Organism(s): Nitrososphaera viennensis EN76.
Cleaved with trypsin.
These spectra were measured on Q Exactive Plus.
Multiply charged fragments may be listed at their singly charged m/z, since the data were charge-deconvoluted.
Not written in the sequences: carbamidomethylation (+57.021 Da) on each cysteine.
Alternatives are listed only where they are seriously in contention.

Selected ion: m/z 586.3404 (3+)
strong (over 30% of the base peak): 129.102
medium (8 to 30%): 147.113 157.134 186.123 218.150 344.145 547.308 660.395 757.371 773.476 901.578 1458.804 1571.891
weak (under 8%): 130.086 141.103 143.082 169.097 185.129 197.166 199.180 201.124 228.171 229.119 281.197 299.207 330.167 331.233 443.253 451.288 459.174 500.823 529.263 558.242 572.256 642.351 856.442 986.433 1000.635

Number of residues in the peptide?
Peptide length = 16 residues.

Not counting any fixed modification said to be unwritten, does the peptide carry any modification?
Nope.

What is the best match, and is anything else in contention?
GKIDDLDVKILSELAK
Conf.: confident

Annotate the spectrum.
147.113 [y1+ +K]; 218.150 [y2+ +A]; 331.233 [y3+ +L]; 547.308 [y5+ +SE]; 660.395 [y6+ +L]; 773.476 [y7+ +I]; 901.578 [y8+ +K]; 451.288 [y8++]; 1000.635 [y9+ +V]; 500.823 [y9++]; 1458.804 [y13+]; 1571.891 [y14+ +I]; 186.123 [b2+ +GK]; 299.207 [b3+ +I]; 529.263 [b5+ +DD]; 642.351 [b6+ +L]; 757.371 [b7+ +D]; 856.442 [b8+ +V]; 129.102 [y1-H2O+]; 130.086 [y1-NH3+]; 201.124 [y2-NH3+]; 443.253 [y4-NH3+]; 169.097 [b2-NH3+]; 281.197 [b3-H2O+]; 141.103 [b3-H2O++]; 157.134 [internal LA-CO]; 185.129 [internal LA]; 228.171 [internal VK]; 229.119 [internal ID]; 330.167 [internal LSE]; 344.145 [internal IDD]; 459.174 [internal DDLD]

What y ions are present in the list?
y1, y2, y3, y5, y6, y7, y8, y9, y13 and y14.